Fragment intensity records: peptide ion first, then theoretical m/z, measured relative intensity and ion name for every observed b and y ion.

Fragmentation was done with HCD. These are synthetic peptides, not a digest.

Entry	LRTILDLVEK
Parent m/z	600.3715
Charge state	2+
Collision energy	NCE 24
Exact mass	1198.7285
peak_mz   rel_int   annotation
-----------------------------
147.11    39.8      y(1)
276.16    53.6      y(2)
375.22    13.7      y(3)
413.26    10.1      b(7)++
462.80    4.6       b(8)++
488.31    86.6      y(4)
597.41    5.3       b(5)
603.33    10.8      y(5)
712.44    100.0     b(6)
825.52    36.8      b(7)
924.59    88.2      b(8)
930.55    14.4      y(8)
1053.63   67.7      b(9)

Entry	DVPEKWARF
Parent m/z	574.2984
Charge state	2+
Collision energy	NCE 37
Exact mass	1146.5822
peak_mz   rel_int   annotation
-----------------------------
166.09    1.5       y(1)
215.10    7.8       b(2)
322.19    4.4       y(2)
354.20    9.9       y(5)++
393.22    18.4      y(3)
418.72    4.3       y(6)++
467.25    89.1      y(7)++
516.78    3.0       y(8)++
579.30    70.5      y(4)
707.40    85.8      y(5)
836.44    65.5      y(6)
933.49    100.0     y(7)

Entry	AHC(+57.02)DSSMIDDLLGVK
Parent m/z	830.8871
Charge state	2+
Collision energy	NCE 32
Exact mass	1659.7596
peak_mz   rel_int   annotation
-----------------------------
147.11    20.1      y(1)
209.10    100.0     b(2)
246.18    4.0       y(2)
303.20    19.6      y(3)
369.13    20.5      b(3)
416.29    11.8      y(4)
484.16    3.6       b(4)
529.37    18.7      y(5)
566.71    3.3       b(10)++
644.40    11.3      y(6)
658.22    2.9       b(6)
759.42    10.9      y(7)
789.27    3.2       b(7)
795.37    32.7      y(14)++
872.51    9.6       y(8)
902.35    3.1       b(8)
1003.55   7.6       y(9)
1090.58   10.6      y(10)
1132.40   13.2      b(10)
1177.61   14.6      y(11)
1245.49   8.8       b(11)
1292.64   22.3      y(12)
1358.57   2.4       b(12)
1415.59   6.5       b(13)
1452.67   51.7      y(13)

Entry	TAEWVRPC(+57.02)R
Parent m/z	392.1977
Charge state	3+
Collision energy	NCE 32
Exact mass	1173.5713
peak_mz   rel_int   annotation
-----------------------------
173.09    27.0      b(2)
175.12    50.9      y(1)
294.66    5.3       y(4)++
302.13    2.1       b(3)
335.15    2.0       y(2)
344.19    16.2      y(5)++
432.20    34.3      y(3)
437.23    61.1      y(6)++
501.75    100.0     y(7)++
537.27    84.9      y(8)++
743.38    3.9       b(6)

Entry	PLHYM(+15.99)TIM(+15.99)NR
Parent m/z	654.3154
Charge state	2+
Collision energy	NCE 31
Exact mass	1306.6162
peak_mz   rel_int   annotation
-----------------------------
175.12    10.3      y(1)
211.14    5.5       b(2)
289.16    2.2       y(2)
348.20    32.4      b(3)
436.20    2.5       y(3)
511.27    9.4       b(4)
549.25    100.0     y(8)++
605.79    13.4      y(9)++
650.33    11.9      y(5)
658.30    3.0       b(5)
797.36    19.4      y(6)
960.43    36.8      y(7)
1097.49   10.0      y(8)

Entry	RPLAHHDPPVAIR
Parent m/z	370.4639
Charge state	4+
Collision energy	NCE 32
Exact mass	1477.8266
peak_mz   rel_int   annotation
-----------------------------
175.12    25.1      y(1)
254.16    2.5       b(2)
276.48    5.3       b(7)+++
278.18    1.1       y(5)++
288.20    7.2       y(2)
308.83    2.4       b(8)+++
326.71    1.3       y(6)++
356.70    7.8       b(6)++
359.24    47.9      y(3)
367.25    1.9       b(3)
414.22    100.0     b(7)++
438.28    2.2       b(4)
458.31    13.4      y(4)
462.74    26.9      b(8)++
555.36    6.1       y(5)
575.34    20.2      b(5)
652.41    2.1       y(6)
712.40    2.4       b(6)
827.43    4.8       b(7)

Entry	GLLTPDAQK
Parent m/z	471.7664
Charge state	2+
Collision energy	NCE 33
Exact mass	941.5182
peak_mz   rel_int   annotation
-----------------------------
147.11    28.7      y(1)
171.11    42.8      b(2)
275.17    7.6       y(2)
279.65    13.3      y(5)++
284.20    14.9      b(3)
346.21    22.4      y(3)
461.24    10.5      y(4)
558.29    100.0     y(5)
659.34    56.0      y(6)
772.42    28.8      y(7)

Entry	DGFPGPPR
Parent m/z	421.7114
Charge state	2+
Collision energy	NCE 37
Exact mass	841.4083
peak_mz   rel_int   annotation
-----------------------------
173.06    4.9       b(2)
175.12    9.7       y(1)
262.15    24.5      y(5)++
272.17    5.8       y(2)
320.12    0.7       b(3)
369.22    21.3      y(3)
426.25    54.7      y(4)
523.30    100.0     y(5)
670.37    0.4       y(6)

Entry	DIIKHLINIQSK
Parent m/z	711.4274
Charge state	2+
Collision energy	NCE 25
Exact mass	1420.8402
peak_mz   rel_int   annotation
-----------------------------
147.11    18.4      y(1)
229.12    32.4      b(2)
234.14    34.9      y(2)
342.20    26.5      b(3)
362.20    20.0      y(3)
476.78    10.3      y(8)++
540.83    38.4      y(9)++
589.33    42.3      y(5)
594.86    7.3       b(10)++
597.37    33.8      y(10)++
638.37    8.1       b(11)++
653.91    19.4      y(11)++
702.41    48.0      y(6)
720.44    23.8      b(6)
815.50    37.7      y(7)
833.52    24.8      b(7)
947.57    7.4       b(8)
952.56    100.0     y(8)
1060.65   19.5      b(9)
1080.65   21.7      y(9)
1188.71   22.8      b(10)

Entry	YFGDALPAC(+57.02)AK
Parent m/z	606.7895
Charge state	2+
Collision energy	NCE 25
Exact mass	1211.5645
peak_mz   rel_int   annotation
-----------------------------
147.11    1.3       y(1)
218.15    1.5       y(2)
311.14    29.5      b(2)
368.16    5.2       b(3)
378.18    2.8       y(3)
449.22    1.5       y(4)
483.19    7.7       b(4)
525.26    5.3       y(10)++
546.27    56.3      y(5)
554.22    5.4       b(5)
659.35    17.1      y(6)
667.31    9.3       b(6)
730.39    15.9      y(7)
845.42    8.6       y(8)
902.44    100.0     y(9)
995.43    0.4       b(9)
1049.51   11.8      y(10)

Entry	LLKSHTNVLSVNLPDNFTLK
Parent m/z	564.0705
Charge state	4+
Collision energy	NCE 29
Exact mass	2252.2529
peak_mz   rel_int   annotation
-----------------------------
147.11    11.4      y(1)
227.18    12.7      b(2)
260.20    5.7       y(2)
361.24    2.4       y(3)
365.22    2.3       b(10)+++
369.20    2.3       y(6)++
397.73    1.8       b(7)++
417.72    71.6      y(7)++
447.26    5.3       b(8)++
474.26    5.9       y(8)++
503.81    11.9      b(9)++
547.32    39.6      b(10)++
596.86    17.0      b(11)++
622.36    13.1      y(5)
653.88    62.8      b(12)++
665.36    5.5       b(18)+++
710.42    9.7       b(13)++
737.38    18.2      y(6)
834.44    100.0     y(7)
893.52    3.8       b(8)
947.52    3.4       y(8)
1006.60   3.9       b(9)
1061.56   2.9       y(9)

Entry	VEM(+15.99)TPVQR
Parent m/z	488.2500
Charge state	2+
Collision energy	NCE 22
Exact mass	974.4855
peak_mz   rel_int   annotation
-----------------------------
175.12    17.1      y(1)
229.12    88.1      b(2)
303.18    7.5       y(2)
374.19    67.2      y(6)++
376.15    40.2      b(3)
402.25    2.7       y(3)
438.72    53.0      y(7)++
477.20    29.8      b(4)
499.30    95.6      y(4)
600.35    63.0      y(5)
747.38    100.0     y(6)
801.38    3.9       b(7)
876.42    11.1      y(7)